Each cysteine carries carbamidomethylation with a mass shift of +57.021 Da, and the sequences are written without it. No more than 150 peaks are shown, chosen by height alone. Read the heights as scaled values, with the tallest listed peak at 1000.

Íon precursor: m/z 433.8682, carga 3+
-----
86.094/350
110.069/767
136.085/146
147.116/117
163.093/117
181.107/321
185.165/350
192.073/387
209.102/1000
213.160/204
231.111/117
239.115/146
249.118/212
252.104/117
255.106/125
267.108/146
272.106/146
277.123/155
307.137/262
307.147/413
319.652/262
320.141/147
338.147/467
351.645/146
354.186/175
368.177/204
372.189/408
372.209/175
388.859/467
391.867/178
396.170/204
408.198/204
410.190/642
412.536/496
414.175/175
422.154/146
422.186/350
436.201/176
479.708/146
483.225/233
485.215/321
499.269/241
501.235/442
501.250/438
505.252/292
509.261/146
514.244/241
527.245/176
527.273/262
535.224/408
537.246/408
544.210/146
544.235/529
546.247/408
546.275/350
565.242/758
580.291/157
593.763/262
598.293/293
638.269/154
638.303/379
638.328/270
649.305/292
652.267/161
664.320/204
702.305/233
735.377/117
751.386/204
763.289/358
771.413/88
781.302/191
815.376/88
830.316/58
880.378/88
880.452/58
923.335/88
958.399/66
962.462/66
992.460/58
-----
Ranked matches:
  AHEFLHEM(ox)NR | confident, 99%
Modifications: oxidation on M8; Chemical formula: C55H82N18O17S; Monoisotopic mass: 1298.5826 Da; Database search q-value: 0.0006; Organism: Escherichia coli; Order taken from the database: M8-R10
Fragment ions: b2 (209.102), H immonium (110.069), y4 (565.242), y9³⁺ (410.190), precursor-CH4SO³⁺ (412.536), b3 (338.147), y8-H2O²⁺ (537.246), y8²⁺ (546.247), y5-CH4SO (638.303), L/I immonium (86.094), a2 (181.107), b4 (485.215), b5 (598.293), y5 (702.305), b6²⁺ (368.177), internal HEF-H2O (396.170), y6²⁺ (408.198), y6-CH4SO (751.386), y3 (436.201), internal HEF (414.175), b5-H2O (580.291), b3-H2O (320.141), y6 (815.376), y7 (962.462)

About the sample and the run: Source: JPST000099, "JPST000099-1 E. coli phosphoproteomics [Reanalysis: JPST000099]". The sample is from Escherichia coli. Conditions of this sample: extract: phosphopeptide enrichment. Enzyme used for proteolysis: trypsin. Instrument | TripleTOF 5600.